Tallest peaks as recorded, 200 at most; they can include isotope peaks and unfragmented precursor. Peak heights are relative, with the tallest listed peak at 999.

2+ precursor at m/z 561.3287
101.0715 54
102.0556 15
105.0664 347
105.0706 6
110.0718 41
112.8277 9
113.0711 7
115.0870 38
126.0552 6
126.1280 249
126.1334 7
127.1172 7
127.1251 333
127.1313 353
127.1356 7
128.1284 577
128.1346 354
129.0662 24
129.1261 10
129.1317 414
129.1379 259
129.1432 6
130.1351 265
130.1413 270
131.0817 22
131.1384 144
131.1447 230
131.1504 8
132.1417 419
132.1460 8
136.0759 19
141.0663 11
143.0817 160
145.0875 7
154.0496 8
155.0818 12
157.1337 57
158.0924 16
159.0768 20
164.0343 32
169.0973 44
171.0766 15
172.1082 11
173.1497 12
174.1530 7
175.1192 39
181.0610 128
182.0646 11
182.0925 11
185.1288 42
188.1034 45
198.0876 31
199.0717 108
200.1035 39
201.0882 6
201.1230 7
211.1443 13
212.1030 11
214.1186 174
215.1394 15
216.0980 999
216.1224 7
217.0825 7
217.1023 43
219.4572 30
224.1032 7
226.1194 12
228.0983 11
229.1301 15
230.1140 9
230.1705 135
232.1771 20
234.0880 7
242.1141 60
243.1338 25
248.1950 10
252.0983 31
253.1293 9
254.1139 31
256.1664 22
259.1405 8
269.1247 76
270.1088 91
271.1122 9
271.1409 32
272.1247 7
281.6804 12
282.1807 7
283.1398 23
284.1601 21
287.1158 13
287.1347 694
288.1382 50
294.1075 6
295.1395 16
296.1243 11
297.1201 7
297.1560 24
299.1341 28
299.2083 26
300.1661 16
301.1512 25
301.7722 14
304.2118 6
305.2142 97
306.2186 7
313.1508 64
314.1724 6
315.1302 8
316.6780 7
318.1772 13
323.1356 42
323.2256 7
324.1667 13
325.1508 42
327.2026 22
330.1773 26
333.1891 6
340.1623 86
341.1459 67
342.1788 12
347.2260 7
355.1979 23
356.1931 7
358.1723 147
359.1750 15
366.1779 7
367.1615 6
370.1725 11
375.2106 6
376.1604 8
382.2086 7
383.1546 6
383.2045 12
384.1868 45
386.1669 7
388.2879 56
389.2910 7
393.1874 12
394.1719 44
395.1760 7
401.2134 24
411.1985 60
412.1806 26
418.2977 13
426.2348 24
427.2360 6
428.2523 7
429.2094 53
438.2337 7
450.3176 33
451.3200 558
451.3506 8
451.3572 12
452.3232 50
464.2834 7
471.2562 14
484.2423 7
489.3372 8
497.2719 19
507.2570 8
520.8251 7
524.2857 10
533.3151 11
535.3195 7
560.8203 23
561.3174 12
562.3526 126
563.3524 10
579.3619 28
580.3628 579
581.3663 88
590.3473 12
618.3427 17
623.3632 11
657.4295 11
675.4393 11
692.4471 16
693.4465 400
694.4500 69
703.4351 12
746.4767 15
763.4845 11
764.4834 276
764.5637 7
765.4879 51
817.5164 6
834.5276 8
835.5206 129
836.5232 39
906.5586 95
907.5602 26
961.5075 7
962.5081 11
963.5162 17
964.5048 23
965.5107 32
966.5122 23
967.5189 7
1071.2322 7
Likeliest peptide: SQAAALEK(tmtpro) (high)
Molecular formula: C42[13C]7H85N11[15N]2O16 | Theoretical neutral mass: 1120.6413 Da | Intensity explained: 80% | Backbone bonds with an ion: 6 of 7 | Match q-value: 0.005 | Precursor neutral mass: 1120.643 Da | Residues whose order the peaks leave open: S1-Q2
Assignments: Q immonium at 101.0715 | E immonium at 102.0556 | int. AA-CO at 115.0870 | reporter ion at 126.1280 | reporter ion at 126.1334 | reporter ion at 127.1251 | reporter ion at 127.1313 | reporter ion at 127.1356 | reporter ion at 128.1284 | reporter ion at 128.1346 | reporter ion at 129.1261 | reporter ion at 129.1317 | reporter ion at 129.1379 | reporter ion at 129.1432 | reporter ion at 130.1351 | reporter ion at 130.1413 | reporter ion at 131.1384 | reporter ion at 131.1447 | reporter ion at 131.1504 | reporter ion at 132.1417 | reporter ion at 132.1460 | int. AA at 143.0817 | int. AL-CO at 157.1337 | int. QA-CO at 172.1082 | int. AL at 185.1288 | a2 at 188.1034 | b2-H2O at 198.0876 | b2-NH3 at 199.0717 | int. QA at 200.1035 | int. AAA at 214.1186 | int. LE-CO at 215.1394 | b2 at 216.0980 | b2 13C at 217.1023 | int. LE at 243.1338 | int. AAL at 256.1664 | a3 at 259.1405 | b3-H2O at 269.1247 | b3-NH3 at 270.1088 | b3-NH3 13C at 271.1122 | int. QAA at 271.1409 | b3 at 287.1347 | b3 13C at 288.1382 | whole tag at 305.2142 | whole tag 13C at 306.2186 | int. ALE at 314.1724 | int. AAAL at 327.2026 | a4 at 330.1773 | b4-H2O at 340.1623 | b4-NH3 at 341.1459 | int. QAAA at 342.1788 | b4 at 358.1723 | b4 13C at 359.1750 | a5 at 401.2134 | b5-H2O at 411.1985 | b5-NH3 at 412.1806 | b5 at 429.2094 | y1 at 451.3200 | y1 13C at 452.3232 | b6-H2O at 524.2857 | y2-H2O at 562.3526 | y2-H2O 13C at 563.3524 | y2 at 580.3628 | y2 13C at 581.3663 | y3-H2O at 675.4393 | y3 at 693.4465 | y3 13C at 694.4500 | y4-H2O at 746.4767 | y4 at 764.4834 | y4 13C at 765.4879 | y5-H2O at 817.5164 | y5 at 835.5206 | y5 13C at 836.5232 | y6 at 906.5586 | y6 13C at 907.5602

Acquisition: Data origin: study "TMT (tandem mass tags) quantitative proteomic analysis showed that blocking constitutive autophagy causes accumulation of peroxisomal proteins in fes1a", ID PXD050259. The analysed material came from Arabidopsis thaliana. Conditions of this sample: material: seedlings; medium: MS solid medium. Enzymatic digestion was performed using trypsin. The peptide ions were fragmented by HCD; the mass spectrometer was Q Exactive HF.